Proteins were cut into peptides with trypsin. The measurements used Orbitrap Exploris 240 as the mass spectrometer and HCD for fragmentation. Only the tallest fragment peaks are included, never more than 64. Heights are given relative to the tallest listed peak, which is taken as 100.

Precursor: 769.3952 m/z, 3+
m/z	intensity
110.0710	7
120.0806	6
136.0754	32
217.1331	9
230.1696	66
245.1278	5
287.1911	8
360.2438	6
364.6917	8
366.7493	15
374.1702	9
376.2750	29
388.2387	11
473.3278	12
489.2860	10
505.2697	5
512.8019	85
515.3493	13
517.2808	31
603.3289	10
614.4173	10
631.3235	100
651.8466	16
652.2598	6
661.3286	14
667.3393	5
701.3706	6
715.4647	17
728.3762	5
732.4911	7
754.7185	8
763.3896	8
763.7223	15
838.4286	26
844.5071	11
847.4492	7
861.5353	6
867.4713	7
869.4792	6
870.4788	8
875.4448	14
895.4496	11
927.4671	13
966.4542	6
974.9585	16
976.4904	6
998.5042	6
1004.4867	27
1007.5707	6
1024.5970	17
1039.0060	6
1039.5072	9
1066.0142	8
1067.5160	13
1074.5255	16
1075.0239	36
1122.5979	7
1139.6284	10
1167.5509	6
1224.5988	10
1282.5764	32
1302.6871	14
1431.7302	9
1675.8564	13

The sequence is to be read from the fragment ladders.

The neutral mass calculated from the precursor m/z 769.3952 and charge 3+ is 2305.164 Da.

y-ion ladder, read starting at the C-terminus, from H2O plus a proton (19.018):
y1 376.2750: +357.2572 = K(+229.16)
y 732.4911: +356.2161 = a stretch of undetermined residues
y 861.5353: +129.0442 = E
y 1024.5970: +163.0617 = Y
y 1139.6284: +115.0314 = D
y 1302.6871: +163.0587 = Y
y 1431.7302: +129.0431 = E
y 1675.8564: +244.1262 = tentatively F + P, or L/I + M, order unknown
Delta mass, final y ion to intact peptide (MH+): 630.31 = a stretch of undetermined residues

b series (read from the N-terminus; start 1.007, a proton):
b1 287.1911: +286.1838 = G with the terminal +229.16
b2 388.2387: +101.0476 = T
b3 517.2808: +129.0421 = E
b4 631.3235: +114.0427 = N
b5 728.3762: +97.0527 = P
b6 875.4448: +147.0686 = F
b7 1004.4867: +129.0419 = E
b8 1167.5509: +163.0642 = Y
b9 1282.5764: +115.0255 = D

These steps get as far as (+229.16)-GTENPFEYDYE<356.2161>K(+229.16), leaving the gaps open.

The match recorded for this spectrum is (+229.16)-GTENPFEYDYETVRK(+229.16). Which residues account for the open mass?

Gap 356.2161 -> TVR (356.217)
The whole peptide comes to 2305.163 Da, against 2305.164 measured.

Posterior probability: 99%
Ions assigned: 120.0806: immonium F, 136.0754: immonium Y, 217.1331: PF-CO internal, 230.1696: intact tag, 245.1278: PF internal, 287.1911: b1, 360.2438: a2, 366.7493: y4(2+), 374.1702: PFE internal, 376.2750: y1, 388.2387: b2, 489.2860: a3, 512.8019: y6(2+), 515.3493: y2-NH3, 517.2808: b3, 603.3289: a4, 614.4173: y3-NH3, 631.3235: b4, 651.8466: y8(2+), 652.2598: PFEYD internal, 715.4647: y4-NH3, 728.3762: b5, 732.4911: y4, 763.3896: prec-H2O(3+), 763.7223: prec-NH3(3+), 838.4286: y11(2+), 844.5071: y5-NH3, 847.4492: a6, 861.5353: y5, 875.4448: b6, 895.4496: y12(2+), 976.4904: a7, 1004.4867: b7, 1007.5707: y6-NH3, 1024.5970: y6, 1122.5979: y7-NH3, 1139.6284: y7, 1167.5509: b8, 1282.5764: b9, 1302.6871: y8, 1431.7302: y9, 1675.8564: y11